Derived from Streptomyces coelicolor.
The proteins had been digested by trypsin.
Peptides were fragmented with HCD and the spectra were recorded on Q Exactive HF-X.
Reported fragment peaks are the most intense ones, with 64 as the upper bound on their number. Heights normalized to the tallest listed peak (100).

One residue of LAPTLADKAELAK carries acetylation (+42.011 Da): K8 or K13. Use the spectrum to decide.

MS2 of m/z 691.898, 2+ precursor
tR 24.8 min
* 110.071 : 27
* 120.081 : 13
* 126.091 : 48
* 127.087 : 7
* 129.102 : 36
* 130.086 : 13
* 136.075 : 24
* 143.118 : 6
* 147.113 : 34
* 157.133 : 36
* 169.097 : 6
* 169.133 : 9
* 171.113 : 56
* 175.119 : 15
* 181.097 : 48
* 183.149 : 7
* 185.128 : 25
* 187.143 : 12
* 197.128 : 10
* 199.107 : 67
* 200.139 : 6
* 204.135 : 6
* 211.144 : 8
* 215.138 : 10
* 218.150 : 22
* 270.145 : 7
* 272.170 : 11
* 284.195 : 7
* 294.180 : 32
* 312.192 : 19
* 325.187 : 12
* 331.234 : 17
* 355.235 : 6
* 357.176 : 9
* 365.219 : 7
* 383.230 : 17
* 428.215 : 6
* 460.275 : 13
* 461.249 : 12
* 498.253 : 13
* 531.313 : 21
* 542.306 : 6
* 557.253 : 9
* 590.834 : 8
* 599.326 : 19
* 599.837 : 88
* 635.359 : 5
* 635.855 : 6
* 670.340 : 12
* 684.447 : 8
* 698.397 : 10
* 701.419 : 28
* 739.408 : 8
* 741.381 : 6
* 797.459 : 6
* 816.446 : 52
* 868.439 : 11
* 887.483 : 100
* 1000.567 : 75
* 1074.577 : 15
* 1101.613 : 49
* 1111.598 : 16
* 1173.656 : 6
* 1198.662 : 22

Ion evidence (y1 at 147.113, y2 at 218.150 and y5 at 531.313) fits K8, not K13. The site is K8: LAPTLADK[+42.0106]AELAK.

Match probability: 99%
Peak annotations: 126.09: Imm-K(ac)-NH3, 129.10: y1-H2O, 130.09: y1-NH3, 143.12: Imm-K(ac), 147.11: y1, 157.13: a2, 169.10: int AP, 171.11: int PT-CO, 181.10: int PT-H2O, 185.13: b2, 187.14: int TL-CO, 197.13: int TL-H2O, 199.11: int PT, 200.14: y2-H2O, 215.14: int TL, 218.15: y2, 270.15: int APT, 294.18: int PTL-H2O, 312.19: int PTL, 331.23: y3, 355.24: a4, 357.18: int ADK[+42.0106], 365.22: b4-H2O, 383.23: b4, 428.22: int ADK[+42.0106]A, 460.28: y4, 498.25: int PTLAD, 531.31: y5, 542.31: y10-H2O^2, 590.83: y11-H2O^2, 599.84: y11^2, 635.36: y12^2, 635.86: y12^2 isotope, 701.42: y6, 816.45: y7, 887.48: y8, 1000.57: y9, 1101.61: y10, 1198.66: y11